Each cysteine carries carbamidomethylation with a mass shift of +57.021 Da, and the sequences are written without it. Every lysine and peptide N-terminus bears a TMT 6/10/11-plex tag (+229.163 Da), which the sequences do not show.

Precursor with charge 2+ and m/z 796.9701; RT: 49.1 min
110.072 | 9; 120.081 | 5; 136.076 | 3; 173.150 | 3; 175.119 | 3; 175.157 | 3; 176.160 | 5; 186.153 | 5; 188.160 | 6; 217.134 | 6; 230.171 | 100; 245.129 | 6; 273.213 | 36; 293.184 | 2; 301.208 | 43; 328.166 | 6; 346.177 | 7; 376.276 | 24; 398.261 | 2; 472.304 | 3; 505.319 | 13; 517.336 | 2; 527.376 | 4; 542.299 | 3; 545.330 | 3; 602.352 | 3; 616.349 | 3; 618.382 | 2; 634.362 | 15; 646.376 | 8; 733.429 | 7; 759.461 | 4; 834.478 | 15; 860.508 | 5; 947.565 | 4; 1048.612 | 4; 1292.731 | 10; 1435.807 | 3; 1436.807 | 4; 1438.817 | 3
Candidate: APFTITVEEK (prob. 99%)
PTMs: only the fixed ones; Calculated monoisotopic mass: 1591.9227 Da; Cleavages seen: 9 of 9; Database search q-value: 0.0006; Residues whose order the peaks leave open: none
Fragment annotation:
  120.081 imm(F)
  217.134 internal PF-CO
  230.171 tag ion
  245.129 internal PF
  273.213 a1
  301.208 b1
  328.166 internal PFT-H2O
  346.177 internal PFT
  376.276 y1
  398.261 b2
  505.319 y2
  517.336 a3
  545.330 b3
  616.349 y3-H2O
  618.382 a4
  634.362 y3
  646.376 b4
  733.429 y4
  759.461 b5
  834.478 y5
  860.508 b6
  947.565 y6
  1048.612 y7
  1292.731 y9

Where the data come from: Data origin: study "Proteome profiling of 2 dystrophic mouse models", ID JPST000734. The sample was sourced from Mus musculus. Experimental condition: strain: C57BL/6 background; material: tibialis anterior muscle; health: mixed: healthy and Duchenne muscular dystrophy models; time: 16 weeks of age; multiplexed genotypes: wild type, mdx, mdx52 (3 mice each); fraction: IEF fraction 60. Digestion was done with trypsin. How were the spectra acquired? On Q Exactive, using HCD.